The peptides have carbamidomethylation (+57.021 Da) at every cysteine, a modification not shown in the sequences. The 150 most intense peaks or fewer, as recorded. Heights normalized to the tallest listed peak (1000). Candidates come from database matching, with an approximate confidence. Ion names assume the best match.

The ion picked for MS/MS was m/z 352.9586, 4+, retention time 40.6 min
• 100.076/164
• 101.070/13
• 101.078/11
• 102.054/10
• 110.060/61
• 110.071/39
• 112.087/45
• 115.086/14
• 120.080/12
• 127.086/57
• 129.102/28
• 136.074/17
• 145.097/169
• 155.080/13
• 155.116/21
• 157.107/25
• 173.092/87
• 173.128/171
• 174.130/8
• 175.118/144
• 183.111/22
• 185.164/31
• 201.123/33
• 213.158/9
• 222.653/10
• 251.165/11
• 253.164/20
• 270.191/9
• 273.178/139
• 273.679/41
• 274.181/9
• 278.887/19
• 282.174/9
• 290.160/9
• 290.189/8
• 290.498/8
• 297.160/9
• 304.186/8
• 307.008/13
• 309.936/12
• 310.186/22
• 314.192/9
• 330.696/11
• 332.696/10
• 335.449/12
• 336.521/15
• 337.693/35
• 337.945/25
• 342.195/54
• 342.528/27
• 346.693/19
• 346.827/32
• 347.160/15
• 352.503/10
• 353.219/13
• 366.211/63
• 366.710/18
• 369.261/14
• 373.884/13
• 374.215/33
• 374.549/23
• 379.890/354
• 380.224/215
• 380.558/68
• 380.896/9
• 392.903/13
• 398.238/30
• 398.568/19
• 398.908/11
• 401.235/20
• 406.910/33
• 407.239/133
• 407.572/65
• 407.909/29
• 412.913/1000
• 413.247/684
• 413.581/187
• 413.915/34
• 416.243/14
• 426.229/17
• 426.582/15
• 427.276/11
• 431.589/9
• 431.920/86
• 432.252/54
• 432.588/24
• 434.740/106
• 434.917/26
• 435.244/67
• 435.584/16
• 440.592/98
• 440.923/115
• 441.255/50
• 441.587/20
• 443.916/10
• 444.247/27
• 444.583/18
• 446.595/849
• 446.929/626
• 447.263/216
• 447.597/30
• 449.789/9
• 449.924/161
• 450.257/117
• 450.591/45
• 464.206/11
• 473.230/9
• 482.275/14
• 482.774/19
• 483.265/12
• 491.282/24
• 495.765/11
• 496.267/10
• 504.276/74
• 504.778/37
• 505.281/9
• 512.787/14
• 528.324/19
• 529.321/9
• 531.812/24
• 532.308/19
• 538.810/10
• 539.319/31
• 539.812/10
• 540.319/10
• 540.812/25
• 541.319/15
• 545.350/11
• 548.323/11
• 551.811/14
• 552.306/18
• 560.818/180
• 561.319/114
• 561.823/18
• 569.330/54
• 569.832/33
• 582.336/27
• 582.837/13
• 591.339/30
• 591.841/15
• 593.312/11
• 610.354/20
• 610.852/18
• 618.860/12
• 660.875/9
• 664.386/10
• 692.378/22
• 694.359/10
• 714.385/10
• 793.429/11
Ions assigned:
m/z 175.12: y1
m/z 222.65: y3^2+
m/z 545.35: y4
m/z 273.18: y4^2+
m/z 366.21: y6^2+
m/z 434.74: y7^2+
m/z 290.16: y7^3+
m/z 512.79: y8^2+
m/z 342.20: y8^3+
m/z 569.33: y9^2+
m/z 379.89: y9^3+
m/z 618.86: y10^2+
m/z 412.91: y10^3+
m/z 309.94: y10^4+
m/z 446.60: y11^3+
m/z 173.09: b2
m/z 483.27: b9^2+
m/z 157.11: y1-H2O
m/z 314.19: y2-NH3
m/z 427.28: y3-NH3
m/z 528.32: y4-NH3
m/z 714.39: y6-NH3
m/z 426.23: y7-NH3^2+
m/z 504.28: y8-NH3^2+
m/z 560.82: y9-NH3^2+
m/z 610.35: y10-NH3^2+
m/z 660.88: y11-NH3^2+
m/z 155.08: b2-H2O
m/z 330.70: b6-H2O^2+
m/z 145.10: a2
m/z 173.13: TV-CO internal
m/z 183.11: TV-H2O internal
m/z 185.16: VI-CO internal
m/z 201.12: TV internal
m/z 213.16: VI internal
m/z 270.19: IR internal
m/z 369.26: VIR internal
m/z 102.05: E immonium
m/z 110.07: H immonium
m/z 112.09: R-NH3 immonium
m/z 174.13: TV-CO internal 13C
m/z 273.68: y4^2+ 13C
m/z 274.18: y4^2+ 13C2
m/z 342.53: y8^3+ 13C
m/z 366.71: y6^2+ 13C
m/z 380.22: y9^3+ 13C
m/z 380.56: y9^3+ 13C2
m/z 380.90: y9^3+ 13C3
m/z 413.25: y10^3+ 13C
m/z 413.58: y10^3+ 13C2
m/z 413.92: y10^3+ 13C3
m/z 435.24: y7^2+ 13C
m/z 446.93: y11^3+ 13C
m/z 447.26: y11^3+ 13C2
m/z 447.60: y11^3+ 13C3
m/z 504.78: y8-NH3^2+ 13C
m/z 505.28: y8-NH3^2+ 13C2
m/z 561.32: y9-NH3^2+ 13C
m/z 561.82: y9-NH3^2+ 13C2
m/z 569.83: y9^2+ 13C
m/z 610.85: y10-NH3^2+ 13C
Possible peptides: {"ATVIRHGETLRR": "99%"}
Molecular formula: C59H105N23O17
Theoretical neutral mass: 1407.8059 Da
Share of listed intensity explained: 72%
Backbone bonds with an ion: 9 of 11
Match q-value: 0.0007
Order not shown by the fragments: G7-E8, L10-R11

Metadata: Organisms in this study: Homo sapiens and Mus musculus. Proteins were subjected to digestion with trypsin. Instrument | Q Exactive.